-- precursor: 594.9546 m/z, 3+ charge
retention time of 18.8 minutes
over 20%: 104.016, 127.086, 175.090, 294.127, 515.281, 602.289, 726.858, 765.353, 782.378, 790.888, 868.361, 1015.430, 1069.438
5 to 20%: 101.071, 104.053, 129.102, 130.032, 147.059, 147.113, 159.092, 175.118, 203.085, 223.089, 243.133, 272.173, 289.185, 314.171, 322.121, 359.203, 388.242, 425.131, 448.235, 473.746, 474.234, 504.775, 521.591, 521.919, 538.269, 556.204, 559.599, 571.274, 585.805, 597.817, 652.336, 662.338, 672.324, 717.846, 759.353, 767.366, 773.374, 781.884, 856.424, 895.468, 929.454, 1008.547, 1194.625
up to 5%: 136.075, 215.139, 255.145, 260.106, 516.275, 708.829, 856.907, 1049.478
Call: AMQEEWLKDHPEAAK (confidence 0.99)
Calculated monoisotopic mass: 1781.8407 Da; Explained intensity: 35%; Backbone bonds with an ion: 12 of 14; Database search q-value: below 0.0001; Measured neutral mass: 1781.842 Da; Order not fixed by the main ion series: P11-E12
Fragment assignments: imm. Q at 101.071, imm. M at 104.053, y1-H2O at 129.102, y1 at 147.113, imm. W at 159.092, a2 at 175.090, b2 at 203.085, y3 at 289.185, y8++ at 448.235, y9++ at 504.775, y5 at 515.281, y14+++ at 571.274, y10++ at 597.817, y6 at 652.336, y11++ at 662.338, y12++ at 726.858, y7 at 767.366, y13-H2O++ at 781.884, y13-NH3++ at 782.378, y13++ at 790.888, y8 at 895.468, y9 at 1008.547, y10 at 1194.625

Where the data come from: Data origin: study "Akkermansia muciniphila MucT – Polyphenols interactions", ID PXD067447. Sample source (organism): Akkermansia muciniphila ATCC BAA-835. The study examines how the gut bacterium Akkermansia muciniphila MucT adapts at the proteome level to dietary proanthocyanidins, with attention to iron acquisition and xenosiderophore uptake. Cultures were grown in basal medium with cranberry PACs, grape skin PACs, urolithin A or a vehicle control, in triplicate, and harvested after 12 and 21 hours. Sample conditions: strain: MucT (ATCC BAA-835); material: cells; medium: basal medium; treatment: vehicle control; time: 21 h. Protease: trypsin. The instrument in this experiment was Orbitrap Exploris 480; ions were fragmented by HCD.